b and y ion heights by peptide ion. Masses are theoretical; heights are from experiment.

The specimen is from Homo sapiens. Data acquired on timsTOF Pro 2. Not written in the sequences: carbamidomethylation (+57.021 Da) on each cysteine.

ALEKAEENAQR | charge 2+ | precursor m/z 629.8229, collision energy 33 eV
1. 374.215 [23] y3
2. 617.300 [61] y5
3. 642.346 [21] b6
4. 746.343 [100] y6
5. 817.380 [20] y7
6. 1074.517 [39] y9

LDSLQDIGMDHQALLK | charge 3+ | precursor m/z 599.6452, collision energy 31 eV
1. 316.150 [31] b3
2. 355.221 [36] y6 2+
3. 373.281 [58] y3
4. 506.766 [56] y9 2+
5. 563.308 [60] y10 2+
6. 572.377 [57] y5
7. 620.821 [40] y11 2+
8. 672.320 [14] b6
9. 684.851 [30] y12 2+
10. 709.436 [17] y6
11. 741.393 [36] y13 2+
12. 784.909 [69] y14 2+
13. 785.404 [51] b7
14. 824.462 [30] y7
15. 955.503 [14] y8
16. 1012.524 [13] y9
17. 1240.635 [53] y11
18. 1424.647 [100] b13

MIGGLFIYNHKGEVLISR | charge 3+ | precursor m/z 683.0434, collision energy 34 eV
1. 519.806 [16] y9 2+
2. 576.828 [93] y10 2+
3. 587.388 [54] y5
4. 619.327 [90] b6
5. 658.359 [38] y11 2+
6. 714.902 [67] y12 2+
7. 773.452 [20] y7
8. 788.436 [87] y13 2+
9. 873.489 [43] y15 2+
10. 893.490 [21] b16 2+
11. 901.547 [18] y8
12. 901.999 [100] y16 2+
13. 958.541 [41] y17 2+
14. 1152.648 [25] y10
15. 1315.712 [49] y11

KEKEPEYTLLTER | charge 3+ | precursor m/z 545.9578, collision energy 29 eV
1. 258.145 [47] b2
2. 405.209 [41] y3
3. 452.724 [100] b7 2+
4. 515.282 [9] b4
5. 518.293 [35] y4
6. 612.335 [44] b5
7. 631.377 [60] y5
8. 732.425 [18] y6
9. 895.488 [73] y7
10. 904.441 [33] b7
11. 1005.489 [11] b8
12. 1121.584 [42] y9

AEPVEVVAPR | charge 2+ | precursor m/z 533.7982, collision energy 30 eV
1. 272.172 [10] y2
2. 298.140 [7] b3
3. 343.209 [51] y3
4. 397.208 [11] b4
5. 442.277 [58] y4
6. 541.346 [62] y5
7. 625.319 [5] b6
8. 670.388 [100] y6
9. 724.388 [5] b7
10. 769.457 [25] y7
11. 866.509 [89] y8

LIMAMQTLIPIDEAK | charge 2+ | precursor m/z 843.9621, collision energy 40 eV
1. 218.150 [29] y2
2. 358.216 [24] b3
3. 429.253 [31] b4
4. 462.219 [18] y4
5. 560.294 [25] b5
6. 575.304 [35] y5
7. 672.356 [100] y6
8. 785.440 [36] y7
9. 789.400 [20] b7
10. 898.524 [31] y8
11. 902.484 [25] b8
12. 999.572 [21] y9
13. 1015.568 [14] b9
14. 1112.621 [15] b10
15. 1127.631 [53] y10
16. 1225.705 [5] b11
17. 1258.671 [5] y11
18. 1329.708 [6] y12
19. 1460.749 [5] y13

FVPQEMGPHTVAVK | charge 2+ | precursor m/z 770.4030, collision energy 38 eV
1. 246.181 [51] y2
2. 317.218 [18] y3
3. 416.287 [42] y4
4. 517.334 [47] y5
5. 654.393 [68] y6
6. 751.446 [22] y7
7. 789.360 [26] b7
8. 808.468 [42] y8
9. 939.508 [55] y9
10. 1068.551 [53] y10
11. 1196.609 [25] y11
12. 1293.662 [100] y12
13. 1294.625 [35] b12
14. 1393.693 [46] b13

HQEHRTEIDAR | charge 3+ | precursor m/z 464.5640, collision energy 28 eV
1. 246.156 [100] y2
2. 344.667 [45] b5 2+
3. 474.267 [72] y4
4. 499.262 [77] y8 2+
5. 563.784 [72] y9 2+
6. 573.768 [92] b9 2+
7. 603.310 [23] y5
8. 627.813 [35] y10 2+
9. 704.357 [17] y6

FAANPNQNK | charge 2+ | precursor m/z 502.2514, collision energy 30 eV
1. 219.113 [27] b2
2. 261.156 [8] y2
3. 290.150 [9] b3
4. 389.214 [11] y3
5. 404.193 [2] b4
6. 501.246 [9] b5
7. 503.257 [22] y4
8. 600.310 [100] y5
9. 615.289 [18] b6
10. 714.353 [22] y6
11. 785.390 [16] y7
12. 856.427 [5] y8

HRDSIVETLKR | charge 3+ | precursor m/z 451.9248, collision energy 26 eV
1. 205.101 [42] b3 2+
2. 294.167 [51] b2
3. 303.214 [7] y2
4. 354.693 [94] b6 2+
5. 416.298 [22] y3
6. 419.214 [36] b7 2+
7. 473.290 [7] y8 2+
8. 496.226 [39] b4
9. 517.346 [51] y4
10. 609.310 [84] b5
11. 646.388 [100] y5
12. 708.379 [6] b6
13. 745.457 [24] y6
14. 837.421 [13] b7
15. 945.573 [29] y8

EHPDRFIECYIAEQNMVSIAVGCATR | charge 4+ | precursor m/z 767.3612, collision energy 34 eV
1. 267.109 [20] b2
2. 332.166 [24] y6 2+
3. 347.204 [24] y3
4. 507.234 [33] y4
5. 512.746 [26] b8 2+
6. 564.256 [100] y5
7. 592.761 [20] b9 2+
8. 635.290 [32] b5
9. 663.324 [47] y6
10. 674.293 [19] b10 2+
11. 730.835 [11] b11 2+
12. 734.361 [58] y7
13. 766.354 [51] b12 2+
14. 830.875 [23] b13 2+
15. 847.445 [24] y8
16. 894.904 [33] b14 2+
17. 895.442 [45] b7
18. 934.477 [37] y9
19. 951.926 [26] b15 2+
20. 1017.446 [48] b16 2+
21. 1024.485 [24] b8
22. 1033.546 [6] y10
23. 1110.496 [16] b18 2+
24. 1164.586 [28] y11
25. 1184.515 [18] b9
26. 1202.557 [30] b20 2+
27. 1460.663 [22] b11
28. 1531.700 [7] b12

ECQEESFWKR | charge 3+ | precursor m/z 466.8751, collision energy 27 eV
1. 303.214 [28] y2
2. 318.684 [24] y4 2+
3. 362.200 [69] y5 2+
4. 418.139 [48] b3
5. 426.722 [54] y6 2+
6. 489.293 [52] y3
7. 491.243 [12] y7 2+
8. 635.288 [90] y9 2+
9. 636.362 [100] y4
10. 723.394 [69] y5
11. 852.436 [48] y6
12. 981.479 [14] y7
13. 1109.537 [12] y8

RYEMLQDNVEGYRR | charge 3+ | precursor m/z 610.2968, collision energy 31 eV
1. 447.233 [100] y7 2+
2. 449.214 [75] b3
3. 468.716 [30] b7 2+
4. 504.746 [57] y8 2+
5. 551.305 [86] y4
6. 568.776 [70] y9 2+
7. 580.255 [25] b4
8. 680.347 [70] y5
9. 693.339 [46] b5
10. 755.359 [63] y12 2+
11. 821.397 [13] b6
12. 836.891 [49] y13 2+
13. 936.424 [76] b7
14. 1050.467 [95] b8